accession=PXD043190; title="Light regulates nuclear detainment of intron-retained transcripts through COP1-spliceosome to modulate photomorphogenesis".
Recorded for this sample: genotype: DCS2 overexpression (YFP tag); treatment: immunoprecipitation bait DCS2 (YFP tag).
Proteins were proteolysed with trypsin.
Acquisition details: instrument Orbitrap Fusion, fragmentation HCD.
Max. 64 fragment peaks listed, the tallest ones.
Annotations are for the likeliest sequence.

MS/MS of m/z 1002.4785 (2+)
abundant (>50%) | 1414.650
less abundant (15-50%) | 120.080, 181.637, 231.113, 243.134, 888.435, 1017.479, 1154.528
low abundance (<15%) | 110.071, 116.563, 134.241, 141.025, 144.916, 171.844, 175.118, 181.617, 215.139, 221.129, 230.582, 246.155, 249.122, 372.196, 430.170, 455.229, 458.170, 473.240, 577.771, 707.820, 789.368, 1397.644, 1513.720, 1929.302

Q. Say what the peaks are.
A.
110.071 immonium H
120.080 immonium F
175.118 y1
215.139 a2
221.129 int. FT-CO
231.113 int. FT-H2O
243.134 b2
246.155 y2
249.122 int. FT
372.196 b3-H2O
430.170 int. YHE
473.240 b4-H2O
577.771 y9 2+
707.820 y11 2+
789.368 y6
888.435 y7
1017.479 y8
1154.528 y9
1397.644 y11-NH3
1414.650 y11
1513.720 y12

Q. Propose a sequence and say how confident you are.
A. ELFTVPYHEVNWNEAR
Probability: 99%